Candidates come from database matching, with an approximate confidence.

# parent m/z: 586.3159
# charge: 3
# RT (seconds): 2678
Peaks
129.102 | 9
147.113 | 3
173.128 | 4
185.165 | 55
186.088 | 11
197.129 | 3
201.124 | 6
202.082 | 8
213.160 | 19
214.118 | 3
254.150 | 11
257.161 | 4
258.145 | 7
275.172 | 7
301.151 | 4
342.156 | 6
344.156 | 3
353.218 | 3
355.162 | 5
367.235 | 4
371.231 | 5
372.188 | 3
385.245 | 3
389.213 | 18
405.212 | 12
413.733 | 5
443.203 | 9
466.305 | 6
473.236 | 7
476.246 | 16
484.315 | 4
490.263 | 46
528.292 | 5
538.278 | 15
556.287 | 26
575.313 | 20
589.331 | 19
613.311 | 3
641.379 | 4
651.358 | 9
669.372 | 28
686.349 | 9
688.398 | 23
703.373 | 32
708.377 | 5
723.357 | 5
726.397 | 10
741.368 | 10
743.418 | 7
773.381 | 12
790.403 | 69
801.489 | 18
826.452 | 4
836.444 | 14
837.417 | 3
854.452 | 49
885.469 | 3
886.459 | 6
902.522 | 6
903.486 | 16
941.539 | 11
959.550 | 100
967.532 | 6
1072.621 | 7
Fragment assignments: 147.113 = y1 +K; 275.172 = y2 +Q; 389.213 = y3 +N; 490.263 = y4 +T; 589.331 = y5 +V; 703.373 = y6 +N; 790.403 = y7 +S; 903.486 = y8 +L; 342.156 = b3 +FGH; 443.203 = b4 +T; 556.287 = b5 +L; 669.372 = b6 +I; 726.397 = b7 +G; 854.452 = b8 +Q; 967.532 = b9 +L; 129.102 = y1-H2O; 257.161 = y2-H2O; 258.145 = y2-NH3; 372.188 = y3-NH3; 473.236 = y4-NH3; 686.349 = y6-NH3; 773.381 = y7-NH3; 885.469 = y8-H2O; 886.459 = y8-NH3; 538.278 = b5-H2O; 651.358 = b6-H2O; 708.377 = b7-H2O; 836.444 = b8-H2O; 837.417 = b8-NH3; 528.292 = a5; 641.379 = a6; 826.452 = a8; 173.128 = internal LS-CO; 186.088 = internal GQ; 201.124 = internal LS; 202.082 = internal SN; 214.118 = internal NV; 301.151 = internal SNV; 344.156 = internal TNQ; 385.245 = internal TLIG
First choice: FGHTLIGQLSNVTNQK (very high)
Modifications: none | Elemental formula: C77H125N23O24 | Calculated monoisotopic mass: 1755.9268 Da | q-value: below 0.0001 | Source protein: Glycine amidinotransferase, mitochondrial (SMACR_06919, A0A8S8ZS72) | Taxon: Sordaria macrospora
Probable second peptide in the scan: VIGTLLVASGNK/2 at m/z 586.36, with 213.160 = b2; 371.231 = b4; 405.212 = y4; 476.246 = y5; 484.315 = b5; 575.313 = y6; 688.398 = y7; 801.489 = y8; 959.550 = y10

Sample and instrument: Sample from Sordaria macrospora. Recorded for this sample: strain: R19027 (wild type); genotype: wild type; genome: PRJNA391581; material: mycelium; time: 7 days; medium: BMM liquid medium; method: trypsin digestion, pH 8. Protein digestion was performed with trypsin.